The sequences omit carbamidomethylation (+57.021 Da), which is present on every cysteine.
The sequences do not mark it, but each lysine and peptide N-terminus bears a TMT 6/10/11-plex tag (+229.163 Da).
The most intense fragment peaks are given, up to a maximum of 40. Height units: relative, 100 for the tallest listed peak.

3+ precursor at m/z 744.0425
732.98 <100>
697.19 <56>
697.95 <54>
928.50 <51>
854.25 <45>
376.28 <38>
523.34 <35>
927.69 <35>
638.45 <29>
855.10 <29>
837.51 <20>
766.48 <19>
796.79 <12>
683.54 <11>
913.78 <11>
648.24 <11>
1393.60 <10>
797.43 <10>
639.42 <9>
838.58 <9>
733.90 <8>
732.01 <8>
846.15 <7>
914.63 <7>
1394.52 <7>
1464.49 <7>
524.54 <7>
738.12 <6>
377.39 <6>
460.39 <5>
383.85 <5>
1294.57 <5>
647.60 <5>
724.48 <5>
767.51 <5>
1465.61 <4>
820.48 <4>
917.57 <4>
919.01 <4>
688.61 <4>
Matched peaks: 376.28 y_1, 523.34 y_2, 638.45 y_3, 766.48 y_4, 383.85 y_4^2+, 837.51 y_5, 460.39 b_2, 917.57 b_6, 1294.57 b_9, 1393.60 b_10, 697.19 b_10^2+, 732.98 b_11^2+, 796.79 b_12^2+, 854.25 b_13^2+, 927.69 b_14^2+, 919.01 b_14-H2O^2+, 648.24 b_9^2+ or y_9-H2O^2+, 738.12 parent-H2O^3+, 377.39 y_1 isotope, 524.54 y_2 isotope, 639.42 y_3 isotope, 767.51 y_4 isotope, 838.58 y_5 isotope, 1394.52 b_10 isotope
Peptide matches:
  MVNQNTFDDVAQDFK (prob. 99%)
Theoretical neutral mass: 2229.1142 Da; Error: -3.8 ppm; Bond coverage: 8 of 14; Protein: Dynein axonemal intermediate chain 1 (DNAI1, A0A671TXQ2); Location: 290-304

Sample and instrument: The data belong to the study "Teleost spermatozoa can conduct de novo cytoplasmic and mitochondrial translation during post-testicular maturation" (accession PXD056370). This one is from Sparus aurata. Protease used: trypsin. Fragmentation was carried out by CID. Fragment m/z values are accurate only to about 0.5.